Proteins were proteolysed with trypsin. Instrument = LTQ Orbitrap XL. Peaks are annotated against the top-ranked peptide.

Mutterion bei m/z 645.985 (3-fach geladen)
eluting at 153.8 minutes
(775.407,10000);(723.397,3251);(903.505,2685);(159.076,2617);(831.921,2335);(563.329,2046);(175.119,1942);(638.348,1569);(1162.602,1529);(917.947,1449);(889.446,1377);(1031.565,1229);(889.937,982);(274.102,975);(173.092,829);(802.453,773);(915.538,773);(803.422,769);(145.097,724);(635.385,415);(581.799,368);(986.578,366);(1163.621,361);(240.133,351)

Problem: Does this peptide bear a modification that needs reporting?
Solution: Yes, modified as follows: carbamidomethylation on C5.

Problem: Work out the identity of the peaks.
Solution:
| m/z | ion |
|---|---|
| 775.407 | y6 |
| 723.397 | y12^2+ |
| 903.505 | y7 |
| 159.076 | b2 |
| 831.921 | y14^2+ |
| 563.329 | y4 |
| 175.119 | y1 |
| 638.348 | y10^2+ |
| 1162.602 | y9 |
| 917.947 | y16^2+ |
| 889.446 | y15^2+ |
| 1031.565 | y8 |
| 274.102 | b3 |
| 803.422 | y13^2+ |
| 581.799 | y9^2+ |

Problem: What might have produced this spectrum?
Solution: TGDGC(+57.02)GLLMQKPDQFLR (confidence 0.99)